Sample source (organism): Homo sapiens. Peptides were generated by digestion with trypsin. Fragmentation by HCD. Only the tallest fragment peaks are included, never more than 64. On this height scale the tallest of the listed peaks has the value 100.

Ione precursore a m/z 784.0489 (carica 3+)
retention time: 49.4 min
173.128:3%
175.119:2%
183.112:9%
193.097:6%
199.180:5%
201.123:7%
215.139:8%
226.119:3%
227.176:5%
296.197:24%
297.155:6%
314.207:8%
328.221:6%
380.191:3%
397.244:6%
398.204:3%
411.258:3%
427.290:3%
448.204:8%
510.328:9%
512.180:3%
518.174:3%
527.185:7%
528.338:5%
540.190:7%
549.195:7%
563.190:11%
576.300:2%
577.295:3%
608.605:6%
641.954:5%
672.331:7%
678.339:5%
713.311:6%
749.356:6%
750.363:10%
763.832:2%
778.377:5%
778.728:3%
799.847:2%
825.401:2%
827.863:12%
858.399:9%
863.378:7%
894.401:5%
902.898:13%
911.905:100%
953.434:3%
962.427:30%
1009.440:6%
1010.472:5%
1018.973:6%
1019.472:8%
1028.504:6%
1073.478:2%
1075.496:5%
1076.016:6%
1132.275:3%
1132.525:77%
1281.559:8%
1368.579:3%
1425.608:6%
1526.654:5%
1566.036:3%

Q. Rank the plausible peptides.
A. VTLLTPAGATGSGGGTSGDSSKGEDK (99%)

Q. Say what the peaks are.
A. 173.128 a2+ | 183.112 b2-H2O+ | 199.180 internal LL-CO | 201.123 b2+ | 215.139 internal TL | 226.119 internal PAG | 227.176 internal LL | 296.197 b3-H2O+ | 297.155 internal PAGA | 314.207 b3+ | 328.221 internal TLL | 398.204 internal PAGAT | 427.290 b4+ | 448.204 y4+ | 510.328 b5-H2O+ | 528.338 b5+ | 576.300 y5+ | 713.311 y16++ | 750.363 y7+ | 763.832 y17++ | 778.377 prec-NH3+++ | 827.863 y19++ | 863.378 y20++ | 902.898 y21-H2O++ | 911.905 y21++ | 953.434 y22-H2O++ | 962.427 y22++ | 1009.440 y10+ | 1018.973 y23++ | 1019.472 y23++ M+1 | 1281.559 y14+ | 1368.579 y15+ | 1425.608 y16+ | 1526.654 y17+

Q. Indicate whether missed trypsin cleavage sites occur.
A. The number of missed sites is 1: after K22.

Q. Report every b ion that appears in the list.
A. b2, b3, b4 and b5.

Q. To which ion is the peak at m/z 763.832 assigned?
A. m/z 763.832: y17++, the last 17 residues (TGSGGGTSGDSSKGEDK), charge 2+.

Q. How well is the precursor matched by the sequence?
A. The calculated m/z comes out at 784.0505, for an error of -2.0 ppm.